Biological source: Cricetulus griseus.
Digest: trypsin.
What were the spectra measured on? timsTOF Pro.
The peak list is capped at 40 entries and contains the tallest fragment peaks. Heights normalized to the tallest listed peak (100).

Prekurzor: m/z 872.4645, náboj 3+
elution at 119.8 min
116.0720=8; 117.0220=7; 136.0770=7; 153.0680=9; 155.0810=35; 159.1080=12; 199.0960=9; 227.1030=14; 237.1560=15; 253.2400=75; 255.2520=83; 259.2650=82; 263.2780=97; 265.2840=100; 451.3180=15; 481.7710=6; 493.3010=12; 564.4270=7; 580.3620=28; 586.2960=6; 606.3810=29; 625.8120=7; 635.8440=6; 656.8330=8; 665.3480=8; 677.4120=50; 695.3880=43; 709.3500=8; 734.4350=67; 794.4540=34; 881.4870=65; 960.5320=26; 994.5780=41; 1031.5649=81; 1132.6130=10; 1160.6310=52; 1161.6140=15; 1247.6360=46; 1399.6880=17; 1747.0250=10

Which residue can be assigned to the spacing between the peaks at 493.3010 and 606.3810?
Gap 113.0800: leucine or isoleucine (L/I), residue mass 113.0841.

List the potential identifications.
[TMTpro]-STIAGPEAESTC[Carbamidomethyl]ILSVDEK[TMTpro] 99%

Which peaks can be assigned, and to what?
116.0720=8 [n/a]; 117.0220=7 [n/a]; 136.0770=7 [n/a]; 153.0680=9 [n/a]; 155.0810=35 [internal GP]; 159.1080=12 [n/a]; 199.0960=9 [n/a]; 227.1030=14 [internal PE]; 237.1560=15 [n/a]; 253.2400=75 [n/a]; 255.2520=83 [n/a]; 259.2650=82 [n/a]; 263.2780=97 [n/a]; 265.2840=100 [n/a]; 451.3180=15 [y1]; 481.7710=6 [n/a]; 493.3010=12 [b2]; 564.4270=7 [n/a]; 580.3620=28 [y2]; 586.2960=6 [n/a]; 606.3810=29 [b3]; 625.8120=7 [n/a]; 635.8440=6 [n/a]; 656.8330=8 [n/a]; 665.3480=8 [n/a]; 677.4120=50 [b4]; 695.3880=43 [y3]; 709.3500=8 [n/a]; 734.4350=67 [b5]; 794.4540=34 [y4]; 881.4870=65 [y5]; 960.5320=26 [b7]; 994.5780=41 [y6]; 1031.5649=81 [b8]; 1132.6130=10 [n/a]; 1160.6310=52 [n/a]; 1161.6140=15 [n/a]; 1247.6360=46 [b10]; 1399.6880=17 [n/a]; 1747.0250=10 [n/a]